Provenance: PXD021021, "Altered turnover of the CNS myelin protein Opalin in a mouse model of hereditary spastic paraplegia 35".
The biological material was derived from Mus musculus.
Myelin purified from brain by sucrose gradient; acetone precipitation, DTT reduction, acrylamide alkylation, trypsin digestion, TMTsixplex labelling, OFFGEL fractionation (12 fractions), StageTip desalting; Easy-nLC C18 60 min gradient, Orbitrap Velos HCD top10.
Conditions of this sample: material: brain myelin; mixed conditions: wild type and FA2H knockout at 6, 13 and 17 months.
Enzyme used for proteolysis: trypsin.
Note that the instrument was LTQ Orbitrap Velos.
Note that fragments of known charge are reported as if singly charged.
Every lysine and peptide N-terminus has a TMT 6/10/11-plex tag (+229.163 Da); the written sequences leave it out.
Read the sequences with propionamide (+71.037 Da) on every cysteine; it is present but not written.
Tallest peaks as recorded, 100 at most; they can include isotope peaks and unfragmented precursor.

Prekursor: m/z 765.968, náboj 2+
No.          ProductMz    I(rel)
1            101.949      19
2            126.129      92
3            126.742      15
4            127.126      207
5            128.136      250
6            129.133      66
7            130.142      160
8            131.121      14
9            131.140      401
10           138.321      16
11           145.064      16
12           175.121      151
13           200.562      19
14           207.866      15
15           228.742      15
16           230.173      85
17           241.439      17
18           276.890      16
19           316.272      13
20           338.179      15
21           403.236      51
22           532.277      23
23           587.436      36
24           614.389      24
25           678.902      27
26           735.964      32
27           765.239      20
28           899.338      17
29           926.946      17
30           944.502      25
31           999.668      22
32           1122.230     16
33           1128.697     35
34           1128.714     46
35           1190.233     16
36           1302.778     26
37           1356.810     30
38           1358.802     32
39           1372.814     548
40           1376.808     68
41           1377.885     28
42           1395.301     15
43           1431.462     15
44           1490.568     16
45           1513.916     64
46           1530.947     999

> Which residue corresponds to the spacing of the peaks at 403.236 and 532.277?
Between the peaks lies a gap of 129.041, matching glutamate (E), for which the residue mass is 129.043.

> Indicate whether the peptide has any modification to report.
No, none to report.

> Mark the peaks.
175.12 (y1 +R); 403.24 (y3 +VE); 532.28 (y4 +E); 944.50 (y8); 587.44 (b1 +K); 999.67 (b5); 1128.70 (b6 +E); 614.39 (b7^2+ +V); 1356.81 (b8 +E); 678.90 (b8^2+); 230.17 (tag ion); 126.13 (reporter); 127.13 (reporter); 128.14 (reporter); 129.13 (reporter); 130.14 (reporter); 131.14 (reporter)

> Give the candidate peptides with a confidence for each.
* KVALEEVER	0.99

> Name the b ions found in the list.
b1, b5, b6, b7 and b8.